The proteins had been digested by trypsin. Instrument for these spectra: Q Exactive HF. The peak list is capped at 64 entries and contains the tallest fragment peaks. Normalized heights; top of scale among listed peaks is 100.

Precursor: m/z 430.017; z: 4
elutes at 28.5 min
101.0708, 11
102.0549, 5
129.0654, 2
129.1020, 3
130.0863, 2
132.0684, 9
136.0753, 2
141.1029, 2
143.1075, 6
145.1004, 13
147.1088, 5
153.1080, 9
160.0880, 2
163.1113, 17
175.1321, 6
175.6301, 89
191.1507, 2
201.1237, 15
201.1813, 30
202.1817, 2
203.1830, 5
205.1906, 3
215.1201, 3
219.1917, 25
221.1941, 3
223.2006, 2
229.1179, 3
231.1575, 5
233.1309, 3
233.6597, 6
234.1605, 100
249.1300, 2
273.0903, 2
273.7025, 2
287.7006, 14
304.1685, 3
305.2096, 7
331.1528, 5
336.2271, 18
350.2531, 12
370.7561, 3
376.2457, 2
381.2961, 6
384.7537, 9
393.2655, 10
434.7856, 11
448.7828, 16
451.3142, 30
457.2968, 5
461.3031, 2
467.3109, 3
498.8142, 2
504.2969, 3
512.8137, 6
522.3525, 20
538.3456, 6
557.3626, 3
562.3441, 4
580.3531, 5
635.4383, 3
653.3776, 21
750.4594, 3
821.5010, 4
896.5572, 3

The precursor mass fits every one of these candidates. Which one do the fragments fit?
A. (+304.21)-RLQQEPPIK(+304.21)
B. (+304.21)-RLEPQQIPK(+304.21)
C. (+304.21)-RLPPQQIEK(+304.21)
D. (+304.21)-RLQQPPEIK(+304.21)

C
Matched fragment ions of the b and y series: 3 for A, 3 for B, 10 for C and 4 for D.

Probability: 99%
Interpreted peaks: imm. Q = 101.0708, imm. E = 102.0549, b(1)(2+) = 231.1575, b(2)(2+) = 287.7006, cleaved tag = 305.2096, b(3)(2+) = 336.2271, b(4)-NH3(2+) = 376.2457, b(4)(2+) = 384.7537, b(5)(2+) = 448.7828, y(1) = 451.3142, b(6)-NH3(2+) = 504.2969, b(6)(2+) = 512.8137, b(2)-NH3 = 557.3626, y(2)-H2O = 562.3441, y(2) = 580.3531, y(4) = 821.5010, b(5) = 896.5572